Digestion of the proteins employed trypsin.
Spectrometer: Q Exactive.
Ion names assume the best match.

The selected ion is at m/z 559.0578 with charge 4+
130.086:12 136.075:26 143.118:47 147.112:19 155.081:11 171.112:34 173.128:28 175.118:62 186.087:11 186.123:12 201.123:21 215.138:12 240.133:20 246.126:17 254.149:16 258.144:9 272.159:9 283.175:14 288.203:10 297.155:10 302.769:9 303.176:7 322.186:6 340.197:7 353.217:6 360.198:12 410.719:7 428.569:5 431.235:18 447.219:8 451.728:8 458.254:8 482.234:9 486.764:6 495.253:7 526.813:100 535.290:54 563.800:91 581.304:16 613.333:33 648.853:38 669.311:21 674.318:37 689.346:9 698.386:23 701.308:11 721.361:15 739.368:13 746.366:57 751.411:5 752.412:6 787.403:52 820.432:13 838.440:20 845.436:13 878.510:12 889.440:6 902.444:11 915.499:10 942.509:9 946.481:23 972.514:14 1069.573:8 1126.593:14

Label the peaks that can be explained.
- 143.118: int VA-CO
- 155.081: int GP
- 171.112: int VA
- 175.118: y1
- 186.087: int QG
- 186.123: int GK
- 240.133: b2-H2O
- 254.149: int VGP
- 258.144: b2
- 283.175: int PGK
- 297.155: b6-H2O^2
- 303.176: y2
- 340.197: int GPGK
- 360.198: y3
- 410.719: b8-H2O^2
- 431.235: y4
- 458.254: y8^2
- 482.234: int PAQGQ
- 486.764: y9^2
- 535.290: y10^2
- 563.800: y11^2
- 581.304: int PAQGQV
- 613.333: y12^2
- 648.853: y13^2
- 674.318: y6
- 698.386: y14^2
- 721.361: b7-H2O
- 739.368: b7
- 787.403: y7
- 820.432: b8-H2O
- 838.440: b8
- 915.499: y8
- 972.514: y9
- 1069.573: y10
- 1126.593: y11

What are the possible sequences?
EKPAQGQVVAVGPGKLNEAGQR (prob. 0.99)

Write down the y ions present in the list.
y1, y2, y3, y4, y6, y7, y8, y9, y10, y11, y12, y13 and y14.

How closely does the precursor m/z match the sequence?
Using the theoretical m/z of 559.0566, one obtains an error of +2.1 ppm.